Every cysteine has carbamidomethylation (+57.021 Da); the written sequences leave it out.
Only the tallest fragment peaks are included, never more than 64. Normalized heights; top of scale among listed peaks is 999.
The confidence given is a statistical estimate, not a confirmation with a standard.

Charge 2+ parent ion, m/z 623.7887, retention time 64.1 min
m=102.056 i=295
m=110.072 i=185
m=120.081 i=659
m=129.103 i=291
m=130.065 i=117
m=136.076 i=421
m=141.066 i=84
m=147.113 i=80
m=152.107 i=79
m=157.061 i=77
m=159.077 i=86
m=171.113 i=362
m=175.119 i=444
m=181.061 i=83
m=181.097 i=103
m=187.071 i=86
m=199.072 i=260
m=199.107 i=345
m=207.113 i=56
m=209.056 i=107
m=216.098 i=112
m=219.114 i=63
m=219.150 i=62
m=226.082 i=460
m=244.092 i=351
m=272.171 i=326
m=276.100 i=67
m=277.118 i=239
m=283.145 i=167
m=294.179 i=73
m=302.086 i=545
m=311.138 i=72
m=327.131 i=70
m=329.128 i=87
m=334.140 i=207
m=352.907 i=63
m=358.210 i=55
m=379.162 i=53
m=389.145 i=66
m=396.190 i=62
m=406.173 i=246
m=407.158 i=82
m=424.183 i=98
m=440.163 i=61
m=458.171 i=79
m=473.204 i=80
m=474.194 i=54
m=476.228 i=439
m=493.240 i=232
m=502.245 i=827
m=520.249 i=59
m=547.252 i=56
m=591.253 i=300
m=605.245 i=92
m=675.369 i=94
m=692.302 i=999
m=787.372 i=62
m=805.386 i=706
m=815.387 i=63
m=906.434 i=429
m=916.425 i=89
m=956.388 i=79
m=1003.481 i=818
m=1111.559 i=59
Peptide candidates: {"ENPTLTDWDR": "99%"}
Modifications: none; Molecular formula: C53H79N15O20; Precursor error: +0.2 ppm; Backbone bonds with an ion: 7 of 9
Fragment matches: y1 at 175.12, y3 at 476.23, y4 at 591.25, y5 at 692.30, y6 at 805.39, y7 at 906.43, y8 at 1003.48, y8 2+ at 502.25, b2 at 244.09, y6-H2O at 787.37, y8-H2O 2+ at 493.24, b2-H2O at 226.08, b4-H2O at 424.18, a1 at 102.06, a2 at 216.10, PT-CO internal at 171.11, PT-H2O internal at 181.10, PT internal at 199.11

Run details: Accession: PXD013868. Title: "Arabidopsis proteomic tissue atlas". The origin of the sample is Arabidopsis thaliana. Sample details: strain: Columbia-0; genotype: wild type. Digestion enzyme: trypsin. MS/MS on Q Exactive HF, fragmentation by HCD.